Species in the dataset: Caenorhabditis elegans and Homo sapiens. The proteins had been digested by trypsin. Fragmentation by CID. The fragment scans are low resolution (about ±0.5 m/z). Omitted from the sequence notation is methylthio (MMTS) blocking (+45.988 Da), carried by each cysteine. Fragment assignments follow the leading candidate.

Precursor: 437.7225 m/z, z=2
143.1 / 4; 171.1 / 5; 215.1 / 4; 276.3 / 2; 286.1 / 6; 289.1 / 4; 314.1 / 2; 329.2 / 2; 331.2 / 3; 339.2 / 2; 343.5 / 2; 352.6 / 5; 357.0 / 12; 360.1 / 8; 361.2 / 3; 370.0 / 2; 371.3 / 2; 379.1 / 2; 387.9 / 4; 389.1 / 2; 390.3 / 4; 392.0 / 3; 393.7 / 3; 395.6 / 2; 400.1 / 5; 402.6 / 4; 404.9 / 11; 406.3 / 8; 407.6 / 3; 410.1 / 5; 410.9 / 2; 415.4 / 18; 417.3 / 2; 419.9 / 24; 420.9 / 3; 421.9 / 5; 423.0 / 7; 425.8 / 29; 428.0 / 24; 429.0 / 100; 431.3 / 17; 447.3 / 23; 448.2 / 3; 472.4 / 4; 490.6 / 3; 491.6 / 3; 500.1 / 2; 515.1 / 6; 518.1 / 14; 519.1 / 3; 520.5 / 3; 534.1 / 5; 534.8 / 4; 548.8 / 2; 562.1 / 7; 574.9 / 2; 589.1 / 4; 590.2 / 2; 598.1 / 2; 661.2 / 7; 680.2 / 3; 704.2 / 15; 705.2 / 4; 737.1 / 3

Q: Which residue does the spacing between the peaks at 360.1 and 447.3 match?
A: That is a gap of 87.2, so it matches serine (S) (residue mass 87.0).

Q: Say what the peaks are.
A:
- y2 +NR, 289.1
- y3 +A, 360.1
- y4 +S, 447.3
- y5 +A, 518.1
- y7 +DA, 704.2
- b2 +GL, 171.1
- b3 +D, 286.1
- b4 +A, 357.0
- b5 +A, 428.0
- b6 +S, 515.1
- b5-H2O, 410.1
- a2, 143.1
- precursor-H2O 2+, 429.0
- y4 iso1, 448.2
- y5 iso1, 519.1
- y7 iso1, 705.2

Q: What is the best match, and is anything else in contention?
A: GLDAASANR (prob. 99%)